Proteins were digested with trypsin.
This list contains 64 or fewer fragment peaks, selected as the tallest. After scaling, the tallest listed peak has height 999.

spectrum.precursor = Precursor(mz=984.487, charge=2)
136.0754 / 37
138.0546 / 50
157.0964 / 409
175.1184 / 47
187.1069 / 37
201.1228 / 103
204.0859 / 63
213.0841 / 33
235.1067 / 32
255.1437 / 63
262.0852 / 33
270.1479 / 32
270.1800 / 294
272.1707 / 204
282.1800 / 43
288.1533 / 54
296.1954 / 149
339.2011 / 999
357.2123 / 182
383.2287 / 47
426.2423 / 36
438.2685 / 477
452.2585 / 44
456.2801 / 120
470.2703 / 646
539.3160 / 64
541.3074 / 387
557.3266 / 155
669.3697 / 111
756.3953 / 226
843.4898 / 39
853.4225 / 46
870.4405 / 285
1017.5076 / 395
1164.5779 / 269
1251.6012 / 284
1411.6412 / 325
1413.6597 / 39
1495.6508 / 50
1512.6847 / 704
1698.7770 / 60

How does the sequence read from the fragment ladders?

In neutral form, the 2+ precursor at m/z 984.487 has a mass of 1966.959 Da.

The y ions, taken from the C-terminus, build up from water plus a proton (19.018):
y1 175.1184: +156.1006 = R
y2 272.1707: +97.0523 = P
y4 470.2703: +198.0996 = a gap that may be P + T (this step gives no order)
y5 541.3074: +71.0371 = A
y6 669.3697: +128.0623 = Q
y7 756.3953: +87.0256 = S
y8 870.4405: +114.0452 = N
y9 1017.5076: +147.0671 = F
y10 1164.5779: +147.0703 = F
y11 1251.6012: +87.0233 = S
y12 1411.6412: +160.0400 = C(+57.02)
y13 1512.6847: +101.0435 = T
y(n) 1698.7770: +186.0923 = a gap that may be W, or S + V (this step gives no order)
Remaining mass between the last y ion and MH+: 269.19 = a gap that may be L/I + R (this step gives no order)

From the N-terminus, the b series, with one proton (1.007) as its origin:
b(n) 157.0964: +156.0891 = a gap that may be R, or G + V (this step gives no order)
b(n) 270.1800: +113.0836 = L/I
b(n) 357.2123: +87.0323 = S
b(n) 456.2801: +99.0678 = V
b(n) 557.3266: +101.0465 = T

Putting the steps together: [gap 156.0891]LSVTC(+57.02)SFFNSQA[gap 198.0996]PR. This is not a full sequence. Leu and Ile weigh the same, so both are written L.

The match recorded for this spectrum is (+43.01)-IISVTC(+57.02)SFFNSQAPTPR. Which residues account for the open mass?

Gap 156.0891 -> (+43.01)-I (156.090)
Gap 198.0996 -> PT (198.100)
Total: 1966.957 Da calculated, 1966.959 Da from the precursor.

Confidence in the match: 0.90
Ions assigned:
  157.0964 b1
  175.1184 y1
  187.1069 int SV
  201.1228 int IS
  235.1067 int SF
  255.1437 y2-NH3
  262.0852 int TC(+57.02)
  270.1800 b2
  272.1707 y2
  288.1533 int SVT
  339.2011 b3-H2O
  357.2123 b3
  438.2685 b4-H2O
  452.2585 y4-H2O
  456.2801 b4
  470.2703 y4
  539.3160 b5-H2O
  541.3074 y5
  557.3266 b5
  669.3697 y6
  756.3953 y7
  870.4405 y8
  1017.5076 y9
  1164.5779 y10
  1251.6012 y11
  1411.6412 y12
  1495.6508 y13-NH3
  1512.6847 y13
  1698.7770 y15